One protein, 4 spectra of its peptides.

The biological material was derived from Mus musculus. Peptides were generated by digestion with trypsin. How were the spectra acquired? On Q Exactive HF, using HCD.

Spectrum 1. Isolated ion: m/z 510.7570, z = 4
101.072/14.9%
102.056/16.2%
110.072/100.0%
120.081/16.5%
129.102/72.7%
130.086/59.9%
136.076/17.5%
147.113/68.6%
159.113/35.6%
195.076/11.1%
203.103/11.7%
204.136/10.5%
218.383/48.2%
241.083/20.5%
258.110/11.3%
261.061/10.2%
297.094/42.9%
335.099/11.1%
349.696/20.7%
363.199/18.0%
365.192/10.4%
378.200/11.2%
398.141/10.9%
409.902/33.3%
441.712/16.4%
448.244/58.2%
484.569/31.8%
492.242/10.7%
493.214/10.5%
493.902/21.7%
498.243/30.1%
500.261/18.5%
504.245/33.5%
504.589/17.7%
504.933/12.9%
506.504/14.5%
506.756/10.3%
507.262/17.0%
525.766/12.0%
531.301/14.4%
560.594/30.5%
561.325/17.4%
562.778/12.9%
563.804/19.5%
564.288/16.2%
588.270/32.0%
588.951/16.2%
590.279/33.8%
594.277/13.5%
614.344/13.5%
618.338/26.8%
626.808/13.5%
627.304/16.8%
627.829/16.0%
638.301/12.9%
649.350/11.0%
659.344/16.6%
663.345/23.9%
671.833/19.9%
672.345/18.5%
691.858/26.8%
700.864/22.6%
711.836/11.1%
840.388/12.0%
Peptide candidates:
1) RLNFSHGTHEYHAETIK | 99%
Explained peaks:
110.072 → Imm-H
129.102 → y1-H2O
147.113 → y1
130.086 → y1-NH3
560.594 → b14 3+
618.338 → b5
493.902 → b12 3+
349.696 → y6 2+
136.076 → Imm-Y
561.325 → y5
120.081 → Imm-F
102.056 → Imm-E
506.504 → precursor-NH3 4+
531.301 → b4
594.277 → b15 3+
840.388 → b14 2+
525.766 → b9 2+
378.200 → b6 2+
711.836 → y12 2+
506.756 → precursor-NH3 4+ isotope

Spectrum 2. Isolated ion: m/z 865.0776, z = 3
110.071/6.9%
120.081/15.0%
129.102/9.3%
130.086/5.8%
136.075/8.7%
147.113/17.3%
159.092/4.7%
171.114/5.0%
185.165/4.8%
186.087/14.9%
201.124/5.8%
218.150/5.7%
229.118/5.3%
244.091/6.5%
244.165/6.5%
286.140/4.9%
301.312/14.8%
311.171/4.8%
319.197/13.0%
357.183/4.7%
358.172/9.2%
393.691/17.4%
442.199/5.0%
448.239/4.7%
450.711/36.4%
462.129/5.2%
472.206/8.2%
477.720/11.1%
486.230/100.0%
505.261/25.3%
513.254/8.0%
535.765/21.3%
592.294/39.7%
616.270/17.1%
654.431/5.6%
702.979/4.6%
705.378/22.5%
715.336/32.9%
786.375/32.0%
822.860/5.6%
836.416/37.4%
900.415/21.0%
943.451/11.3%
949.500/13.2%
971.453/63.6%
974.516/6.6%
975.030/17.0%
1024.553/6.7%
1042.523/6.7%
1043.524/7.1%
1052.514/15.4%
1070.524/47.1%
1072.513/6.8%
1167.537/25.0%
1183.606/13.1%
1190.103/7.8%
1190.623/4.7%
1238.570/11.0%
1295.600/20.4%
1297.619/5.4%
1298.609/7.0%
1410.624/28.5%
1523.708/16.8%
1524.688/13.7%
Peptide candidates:
1) RAEGSDVANAVLDGADCIMLSGETAK | 99%
Explained peaks:
486.230 → b10 2+
971.453 → b10
1070.524 → b11
592.294 → y6
836.416 → y8
450.711 → b9 2+
715.336 → b7
786.375 → b8
1410.624 → y14
505.261 → y5
1167.537 → y11
705.378 → y7
535.765 → b11 2+
900.415 → b9
1295.600 → y13
393.691 → b8 2+
147.113 → y1
616.270 → b6
1523.708 → y15
1052.514 → y10
186.087 → int(AN)
1524.688 → b16-NH3
949.500 → y9
1183.606 → b12
319.197 → y3
477.720 → b10-NH3 2+
1238.570 → y12
129.102 → y1-H2O
358.172 → b7 2+
1043.524 → a11 isotope
1042.523 → a11
244.091 → int(DGA)
130.086 → y1-NH3
201.124 → y2-NH3
218.150 → y2
822.860 → b17 2+
229.118 → int(LD)
442.199 → b9-NH3 2+
171.114 → int(VA)
286.140 → int(DVA)
448.239 → y4

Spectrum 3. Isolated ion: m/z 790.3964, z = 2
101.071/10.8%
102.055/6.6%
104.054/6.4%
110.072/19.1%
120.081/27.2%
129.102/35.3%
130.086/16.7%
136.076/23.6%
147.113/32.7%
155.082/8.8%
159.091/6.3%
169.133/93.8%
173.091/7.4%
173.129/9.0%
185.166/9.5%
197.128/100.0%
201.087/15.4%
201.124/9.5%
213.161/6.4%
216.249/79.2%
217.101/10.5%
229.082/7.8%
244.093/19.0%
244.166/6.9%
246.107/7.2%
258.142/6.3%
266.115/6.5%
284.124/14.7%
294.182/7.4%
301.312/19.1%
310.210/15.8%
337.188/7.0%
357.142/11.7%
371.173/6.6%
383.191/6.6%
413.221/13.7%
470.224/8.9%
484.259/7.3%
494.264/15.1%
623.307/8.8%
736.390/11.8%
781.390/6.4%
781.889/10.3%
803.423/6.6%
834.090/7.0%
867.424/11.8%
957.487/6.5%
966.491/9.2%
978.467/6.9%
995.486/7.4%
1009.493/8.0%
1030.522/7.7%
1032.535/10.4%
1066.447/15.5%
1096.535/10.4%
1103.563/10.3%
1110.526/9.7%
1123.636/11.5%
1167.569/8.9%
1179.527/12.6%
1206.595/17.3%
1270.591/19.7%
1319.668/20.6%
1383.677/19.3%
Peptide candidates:
1) PVICATQMLESM[+15.9949]IK | 99%
Explained peaks:
197.128 → b2
169.133 → a2
129.102 → y1-H2O
147.113 → y1
1319.668 → y12-CH4SO
1270.591 → y11
1383.677 → y12
130.086 → y1-NH3
310.210 → b3
494.264 → y4
413.221 → b4
867.424 → y7
736.390 → y6
101.071 → Imm-Q
217.101 → int(IC)
1096.535 → y9
1032.535 → y9-CH4SO
781.889 → precursor-NH3 2+
185.166 → int(VI-CO)
1167.569 → y10
623.307 → y5
155.082 → int(AT-H2O)
173.091 → int(AT)
995.486 → y8
484.259 → b5
978.467 → y8-NH3
102.055 → Imm-E
957.487 → b9
781.390 → precursor-H2O 2+
213.161 → int(VI)
104.054 → Imm-M

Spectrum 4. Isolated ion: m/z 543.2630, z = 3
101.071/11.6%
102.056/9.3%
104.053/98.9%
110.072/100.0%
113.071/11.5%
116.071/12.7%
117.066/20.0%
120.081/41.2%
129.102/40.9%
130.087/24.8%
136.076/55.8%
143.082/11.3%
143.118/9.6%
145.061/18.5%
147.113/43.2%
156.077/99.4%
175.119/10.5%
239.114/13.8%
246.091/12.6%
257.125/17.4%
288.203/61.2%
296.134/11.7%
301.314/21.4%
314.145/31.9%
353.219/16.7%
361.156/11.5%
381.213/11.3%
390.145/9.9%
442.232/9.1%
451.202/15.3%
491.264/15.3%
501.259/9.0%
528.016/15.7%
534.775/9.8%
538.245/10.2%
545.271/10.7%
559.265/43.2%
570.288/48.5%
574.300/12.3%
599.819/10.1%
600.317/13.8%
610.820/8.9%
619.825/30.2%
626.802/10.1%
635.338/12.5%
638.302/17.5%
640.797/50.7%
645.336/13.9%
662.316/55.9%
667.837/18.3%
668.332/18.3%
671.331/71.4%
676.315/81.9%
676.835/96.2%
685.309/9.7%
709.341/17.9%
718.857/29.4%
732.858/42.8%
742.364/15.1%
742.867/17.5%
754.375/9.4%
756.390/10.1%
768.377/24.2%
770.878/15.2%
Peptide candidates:
1) SGMNVARLNFSHGTH | 99%
Explained peaks:
110.072 → Imm-H
156.077 → y1
104.053 → Imm-M
676.835 → y12 2+
570.288 → y10 2+
120.081 → Imm-F
314.145 → y3
619.825 → y11 2+
117.066 → a2
145.061 → b2
668.332 → y12-NH3 2+
667.837 → y12-H2O 2+
742.867 → y13 2+ isotope
257.125 → y2
451.202 → y4
770.878 → y14 2+
742.364 → y13 2+
239.114 → y2-H2O
246.091 → int(MN)
296.134 → y3-H2O
538.245 → y5
390.145 → b4
534.775 → y9 2+
685.309 → y6
610.820 → y11-H2O 2+

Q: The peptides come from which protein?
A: Pyruvate kinase PKM (Pkm, P52480).

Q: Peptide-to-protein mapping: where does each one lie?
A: SGMNVARLNFSHGTH (67-81), RLNFSHGTHEYHAETIK (73-89), PVICATQMLESMIK (323-336), RAEGSDVANAVLDGADCIMLSGETAK (342-367).

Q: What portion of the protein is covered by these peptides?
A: The sequence coverage is 63 of 531 residues, equal to 12%.